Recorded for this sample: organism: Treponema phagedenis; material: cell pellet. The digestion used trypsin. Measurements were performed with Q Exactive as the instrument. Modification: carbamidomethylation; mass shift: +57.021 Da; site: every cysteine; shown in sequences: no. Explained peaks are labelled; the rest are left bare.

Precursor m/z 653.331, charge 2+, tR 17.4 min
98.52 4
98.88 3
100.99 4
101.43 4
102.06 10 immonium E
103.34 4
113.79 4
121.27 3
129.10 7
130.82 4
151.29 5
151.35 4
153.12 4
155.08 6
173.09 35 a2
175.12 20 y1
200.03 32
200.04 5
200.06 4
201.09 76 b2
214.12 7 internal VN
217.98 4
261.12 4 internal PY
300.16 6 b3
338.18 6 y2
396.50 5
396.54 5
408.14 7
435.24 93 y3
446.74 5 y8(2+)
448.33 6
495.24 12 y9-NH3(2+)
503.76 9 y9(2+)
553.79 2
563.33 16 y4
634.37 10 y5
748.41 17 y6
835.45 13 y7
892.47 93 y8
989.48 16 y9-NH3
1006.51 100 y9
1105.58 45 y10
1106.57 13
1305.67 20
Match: AEVNGSNAKPYR - 99%
Mods: none; Molecular formula: C55H88N18O19; Theoretical neutral mass: 1304.6473 Da; Bond coverage: 10 of 11; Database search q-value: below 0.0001; Source protein: Large ribosomal subunit protein uL4 (rplD, A0A0B7H216); Location: 54-65; Observed mass: 1304.647 Da